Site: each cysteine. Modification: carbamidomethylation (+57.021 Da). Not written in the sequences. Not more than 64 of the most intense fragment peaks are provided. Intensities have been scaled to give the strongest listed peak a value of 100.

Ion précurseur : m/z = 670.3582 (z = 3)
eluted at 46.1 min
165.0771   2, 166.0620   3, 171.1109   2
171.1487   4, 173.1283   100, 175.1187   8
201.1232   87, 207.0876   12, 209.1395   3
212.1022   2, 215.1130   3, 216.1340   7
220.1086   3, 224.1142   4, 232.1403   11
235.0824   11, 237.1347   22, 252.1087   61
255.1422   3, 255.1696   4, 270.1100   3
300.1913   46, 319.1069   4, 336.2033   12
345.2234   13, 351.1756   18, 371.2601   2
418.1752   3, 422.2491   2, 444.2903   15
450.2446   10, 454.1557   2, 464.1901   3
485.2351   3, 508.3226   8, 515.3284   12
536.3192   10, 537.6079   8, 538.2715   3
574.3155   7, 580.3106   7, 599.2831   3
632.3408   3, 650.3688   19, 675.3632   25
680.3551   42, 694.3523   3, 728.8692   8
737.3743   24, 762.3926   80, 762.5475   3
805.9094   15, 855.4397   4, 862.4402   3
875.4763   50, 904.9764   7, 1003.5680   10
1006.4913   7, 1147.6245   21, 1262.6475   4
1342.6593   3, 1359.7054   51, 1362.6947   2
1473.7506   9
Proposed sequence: SIVVHNPDGSKLSCAVIGR
ID confidence: 0.99
PTMs: only the fixed ones | Formula: C85H145N27O27S | Calculated mass: 2008.0524 Da | Mass error: +0.2 ppm | Intensity explained: 91% | Backbone bonds with an ion: 16 of 18 | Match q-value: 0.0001 | From protein: Superoxide dismutase copper/zinc binding domain-containing protein (DPMN_117744, A0A9D4JL19) | Observed mass: 2008.053 Da
Fragment assignments:
| m/z | ion |
|---|---|
| 173.1283 | a2 |
| 201.1232 | b2 |
| 762.3926 | y7 |
| 252.1087 | internal-HN |
| 1359.7054 | y13 |
| 875.4763 | y8 |
| 300.1913 | b3 |
| 680.3551 | y13++ |
| 675.3632 | y6 |
| 737.3743 | y14++ |
| 237.1347 | internal-VH |
| 1147.6245 | y11 |
| 650.3688 | b6 |
| 351.1756 | internal-VHN |
| 805.9094 | y15++ |
| 444.2903 | y4 |
| 345.2234 | y3 |
| 336.2033 | internal-VVH |
| 515.3284 | y5 |
| 232.1403 | y2 |
| 450.2446 | internal-VVHN |
| 1003.5680 | y9 |
| 536.3192 | b5 |
| 1473.7506 | y14 |
| 175.1187 | y1 |
| 508.3226 | a5 |
| 728.8692 | y14-NH3++ |
| 904.9764 | y17++ |
| 216.1340 | internal-SK |
| 1006.4913 | b10 |
| 574.3155 | y11++ |
| 1262.6475 | y12 |
| 855.4397 | y16++ |
| 319.1069 | internal-SCA |
| 224.1142 | internal-HN-CO |
| 485.2351 | internal-PDGSK |
| 464.1901 | internal-HNPD |
| 209.1395 | internal-VH-CO |
| 862.4402 | b8 |
| 270.1100 | internal-PDG |
| 418.1752 | internal-SCAV |
| 215.1130 | y2-NH3 |
| 171.1109 | internal-AV |
| 212.1022 | internal-NP |

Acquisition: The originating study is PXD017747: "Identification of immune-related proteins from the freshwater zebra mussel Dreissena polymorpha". Sample source (organism): Dreissena polymorpha. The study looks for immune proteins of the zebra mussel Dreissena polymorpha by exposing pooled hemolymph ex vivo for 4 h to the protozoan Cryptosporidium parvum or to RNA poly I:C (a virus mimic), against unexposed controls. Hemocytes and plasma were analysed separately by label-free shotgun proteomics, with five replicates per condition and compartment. The digesting enzyme was trypsin. The measurements were made on Q Exactive HF.